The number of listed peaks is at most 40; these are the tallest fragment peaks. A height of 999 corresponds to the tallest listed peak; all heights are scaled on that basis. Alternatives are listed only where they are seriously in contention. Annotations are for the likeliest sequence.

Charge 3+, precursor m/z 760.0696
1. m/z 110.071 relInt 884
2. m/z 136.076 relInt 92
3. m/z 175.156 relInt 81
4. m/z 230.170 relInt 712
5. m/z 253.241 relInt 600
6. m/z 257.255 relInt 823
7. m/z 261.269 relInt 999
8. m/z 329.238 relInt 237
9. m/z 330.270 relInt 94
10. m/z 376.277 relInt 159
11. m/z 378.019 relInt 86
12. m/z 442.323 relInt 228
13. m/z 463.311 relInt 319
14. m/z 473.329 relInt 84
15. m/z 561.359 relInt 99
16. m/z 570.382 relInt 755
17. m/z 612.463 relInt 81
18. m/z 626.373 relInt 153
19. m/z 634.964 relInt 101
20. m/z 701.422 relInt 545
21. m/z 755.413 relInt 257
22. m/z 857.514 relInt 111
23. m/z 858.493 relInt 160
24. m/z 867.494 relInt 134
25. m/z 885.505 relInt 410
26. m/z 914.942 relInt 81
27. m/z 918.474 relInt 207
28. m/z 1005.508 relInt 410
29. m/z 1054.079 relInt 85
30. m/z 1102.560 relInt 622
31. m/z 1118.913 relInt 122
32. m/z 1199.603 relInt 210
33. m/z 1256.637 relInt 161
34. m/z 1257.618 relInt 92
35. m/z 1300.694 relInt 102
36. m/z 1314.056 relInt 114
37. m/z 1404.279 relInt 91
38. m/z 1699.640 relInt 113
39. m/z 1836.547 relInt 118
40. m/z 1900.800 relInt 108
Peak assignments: [(376.28, "y1"), (463.31, "y2"), (626.37, "y3"), (755.41, "y4"), (918.47, "y5"), (1005.51, "y6"), (1102.56, "y7"), (1199.60, "y8"), (1256.64, "y9"), (329.24, "b1"), (442.32, "b2"), (570.38, "b3"), (701.42, "b4"), (885.51, "b6"), (867.49, "b6-18"), (857.51, "a6"), (110.07, "immonium H"), (136.08, "immonium Y"), (230.17, "tag ion")]
Best hit: [+229.1629]-VIQMPSHGPPSYEYSK[+229.1629]
Confidence: secure
Other possibilities: none close
Modified residues: a TMT 6/10/11-plex tag on the N-terminus and a TMT 6/10/11-plex tag on K16
Cleavages seen: 14 of 15
Taxon: Mytilus galloprovincialis
Precursor neutral mass: 2277.187 Da

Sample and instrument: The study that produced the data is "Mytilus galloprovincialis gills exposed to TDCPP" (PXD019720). The sample originates from Mytilus galloprovincialis. Conditions of this sample: run type: fraction series; material: gills; mixed conditions: control, solvent control (acetone) and TDCPP 10 µg/L at 7 and 28 days; extract: high pH reversed-phase peptide fraction; fraction: fraction 6. The digestion used trypsin. Mass spectrometer used: LTQ Orbitrap Elite.